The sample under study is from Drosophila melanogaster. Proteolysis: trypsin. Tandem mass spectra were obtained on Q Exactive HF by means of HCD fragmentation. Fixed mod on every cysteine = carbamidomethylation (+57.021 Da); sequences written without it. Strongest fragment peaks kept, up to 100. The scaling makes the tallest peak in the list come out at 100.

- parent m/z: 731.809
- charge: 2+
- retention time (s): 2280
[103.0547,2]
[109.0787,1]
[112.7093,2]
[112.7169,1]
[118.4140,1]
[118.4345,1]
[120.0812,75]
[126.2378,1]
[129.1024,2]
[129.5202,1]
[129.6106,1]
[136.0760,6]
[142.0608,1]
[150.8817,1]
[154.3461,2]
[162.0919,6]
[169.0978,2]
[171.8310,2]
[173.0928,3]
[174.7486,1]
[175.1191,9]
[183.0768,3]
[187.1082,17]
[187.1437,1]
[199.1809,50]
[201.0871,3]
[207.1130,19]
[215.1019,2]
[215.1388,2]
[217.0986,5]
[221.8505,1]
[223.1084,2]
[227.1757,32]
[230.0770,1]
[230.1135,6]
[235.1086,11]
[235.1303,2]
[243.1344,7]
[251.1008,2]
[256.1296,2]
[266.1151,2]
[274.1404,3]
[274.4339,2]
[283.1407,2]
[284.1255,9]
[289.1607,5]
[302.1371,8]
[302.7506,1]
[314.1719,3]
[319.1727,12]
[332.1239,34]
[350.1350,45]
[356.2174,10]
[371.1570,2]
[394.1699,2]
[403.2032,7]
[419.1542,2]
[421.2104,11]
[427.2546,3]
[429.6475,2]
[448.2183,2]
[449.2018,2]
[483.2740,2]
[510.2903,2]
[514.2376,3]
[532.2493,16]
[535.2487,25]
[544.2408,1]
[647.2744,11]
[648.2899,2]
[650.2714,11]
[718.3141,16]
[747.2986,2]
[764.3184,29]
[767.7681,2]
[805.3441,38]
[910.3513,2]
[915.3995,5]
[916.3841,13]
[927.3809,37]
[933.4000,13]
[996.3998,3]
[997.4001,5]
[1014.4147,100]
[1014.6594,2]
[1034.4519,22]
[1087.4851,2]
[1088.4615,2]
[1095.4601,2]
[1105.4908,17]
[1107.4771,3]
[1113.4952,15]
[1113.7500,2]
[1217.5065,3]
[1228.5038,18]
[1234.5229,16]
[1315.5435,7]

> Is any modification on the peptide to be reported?
No, there is none to report.

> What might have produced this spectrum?
1. FSDVSYNDSEGSR | confident

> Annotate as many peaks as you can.
mz,ion
120.0812,imm(F)
136.0760,imm(Y)
169.0978,int(VS-18)
175.1191,y1
187.1082,int(VS)
207.1130,a2
215.1019,int(DV)
217.0986,b2-18
223.1084,int(SY-28)
230.0770,int(ND)
235.1086,b2
251.1008,int(SY)
284.1255,int(SDV-18)
302.1371,int(SDV)
319.1727,y3
332.1239,b3-18
350.1350,b3
421.2104,a4
448.2183,y4
449.2018,b4
535.2487,y5
650.2714,y6
747.2986,y7-17
764.3184,y7
910.3513,b8-18
927.3809,y8
996.3998,y9-18
997.4001,b9-18
1014.4147,y9
1095.4601,y10-18
1228.5038,y11
1315.5435,y12
Probably mixed in: LLEATQSADENNR, charge 2, m/z 730.85; its peaks: b2 227.1757, y2 289.1607, b3 356.2174, y3 403.2032, b4 427.2546, y4 532.2493, y5 647.2744, y6 718.3141, y7 805.3441, y8 933.4000, y9 1034.4519, y10 1105.4908, y11 1234.5229